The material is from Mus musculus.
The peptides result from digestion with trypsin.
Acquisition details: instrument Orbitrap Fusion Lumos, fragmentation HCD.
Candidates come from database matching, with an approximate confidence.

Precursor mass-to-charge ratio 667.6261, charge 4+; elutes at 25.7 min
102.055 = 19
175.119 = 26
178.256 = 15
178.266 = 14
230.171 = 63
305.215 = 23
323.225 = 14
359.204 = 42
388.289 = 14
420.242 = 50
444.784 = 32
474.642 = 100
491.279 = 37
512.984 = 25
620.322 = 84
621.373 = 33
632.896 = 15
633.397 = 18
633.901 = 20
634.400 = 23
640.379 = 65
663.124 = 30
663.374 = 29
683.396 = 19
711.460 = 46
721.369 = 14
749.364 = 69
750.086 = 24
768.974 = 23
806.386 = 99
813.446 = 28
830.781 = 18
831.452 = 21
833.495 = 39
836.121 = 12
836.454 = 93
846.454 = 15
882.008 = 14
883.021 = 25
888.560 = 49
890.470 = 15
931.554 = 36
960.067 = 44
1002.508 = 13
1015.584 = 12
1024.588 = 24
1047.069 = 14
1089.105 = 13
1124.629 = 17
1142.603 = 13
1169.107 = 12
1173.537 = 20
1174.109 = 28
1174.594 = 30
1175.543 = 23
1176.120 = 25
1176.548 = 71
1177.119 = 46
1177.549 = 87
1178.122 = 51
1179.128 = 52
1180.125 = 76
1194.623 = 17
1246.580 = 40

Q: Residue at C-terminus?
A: R = arginine.

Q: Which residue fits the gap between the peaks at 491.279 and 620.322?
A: That is a gap of 129.043, so it matches glutamate (E) (residue mass 129.043).

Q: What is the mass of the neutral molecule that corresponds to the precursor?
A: 2666.475 Da [(m/z − 1.00728) × 4].

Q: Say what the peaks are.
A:
474.642: y7+++
806.386: b5
620.322: b3
749.364: b4
640.379: y12+++
420.242: b1
888.560: y5
711.460: y7++
960.067: y12++
359.204: y3
1246.580: b9
833.495: y9++
491.279: b2
931.554: y11++
621.373: y11+++
444.784: y5++
663.124: p-H2O++++
663.374: p-NH3++++
175.119: y1
512.984: y8+++
883.021: y10++
1024.588: y13++
750.086: y15+++
768.974: y8++
305.215: intact tag
102.055: immonium E
683.396: y13+++
1124.629: y15++
890.470: b11++
721.369: a4
1002.508: b7
1089.105: y14++
1015.584: y13-H2O++

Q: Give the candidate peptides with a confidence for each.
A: [TMTpro]-DAEEGPVEDTK[TMTpro]PK[TMTpro]PSR
Conf.: secure, 99%